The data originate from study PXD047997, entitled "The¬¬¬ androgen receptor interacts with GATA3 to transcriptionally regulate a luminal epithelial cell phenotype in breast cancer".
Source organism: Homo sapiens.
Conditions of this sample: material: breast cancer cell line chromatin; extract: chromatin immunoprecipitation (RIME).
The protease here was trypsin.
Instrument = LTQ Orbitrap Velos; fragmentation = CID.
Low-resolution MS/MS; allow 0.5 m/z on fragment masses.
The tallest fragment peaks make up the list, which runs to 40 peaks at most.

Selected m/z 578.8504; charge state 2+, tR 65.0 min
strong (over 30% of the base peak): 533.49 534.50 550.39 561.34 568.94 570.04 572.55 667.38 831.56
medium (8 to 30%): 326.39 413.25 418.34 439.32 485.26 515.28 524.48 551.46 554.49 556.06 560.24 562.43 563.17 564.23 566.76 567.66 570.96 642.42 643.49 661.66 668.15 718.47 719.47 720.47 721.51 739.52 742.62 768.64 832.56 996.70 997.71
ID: VIIIGSGVSGLAA
Chance of being right: 0.85
Close rivals: none of these 0.15
Mods: none | Calculated monoisotopic mass: 1155.6863 Da | Explained intensity: 30% | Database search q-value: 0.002 | From protein: Lysine-specific histone demethylase 1A (KDM1A, O60341) | Neutral mass: 1155.686 Da | Order not shown by the fragments: V1-I3, G5-V8, S9-L11
Fragment annotation:
b3: 326.39
y5: 418.34
b4: 439.32
parent-H2O(2+): 570.04
y9: 718.47
b8-H2O: 721.51
b8: 739.52
y10: 831.56
y10 M+1: 832.56
b11: 996.70
b11 M+1: 997.71